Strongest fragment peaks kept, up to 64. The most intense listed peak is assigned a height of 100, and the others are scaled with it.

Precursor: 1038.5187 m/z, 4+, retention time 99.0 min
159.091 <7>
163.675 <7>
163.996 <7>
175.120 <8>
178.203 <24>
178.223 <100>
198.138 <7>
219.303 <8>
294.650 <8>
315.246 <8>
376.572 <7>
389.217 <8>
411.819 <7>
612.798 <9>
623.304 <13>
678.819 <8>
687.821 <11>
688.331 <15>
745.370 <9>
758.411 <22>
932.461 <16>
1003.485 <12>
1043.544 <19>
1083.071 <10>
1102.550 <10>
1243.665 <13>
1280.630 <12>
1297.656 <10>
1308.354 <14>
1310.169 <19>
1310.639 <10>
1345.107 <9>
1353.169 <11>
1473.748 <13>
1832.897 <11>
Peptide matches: {"ALEAAHGPGQANQEIAAMIDTEFAK(gg)QTSLDAVAQAVVDR": 0.60, "something unlisted": 0.40}
Annotation: 758.411 y7, 1043.544 y10, 932.461 b10, 623.304 b13^2+, 1243.665 y12, 1003.485 b11, 687.821 b14^2+, 175.120 y1, 389.217 y3, 678.819 b14-H2O^2+

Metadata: Species sampled: Homo sapiens. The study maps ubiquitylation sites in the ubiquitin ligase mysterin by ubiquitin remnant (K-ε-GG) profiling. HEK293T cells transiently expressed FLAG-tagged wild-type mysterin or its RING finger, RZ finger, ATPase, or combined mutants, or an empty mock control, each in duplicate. Digest: trypsin. Instrument and fragmentation method: Orbitrap Fusion Lumos, HCD.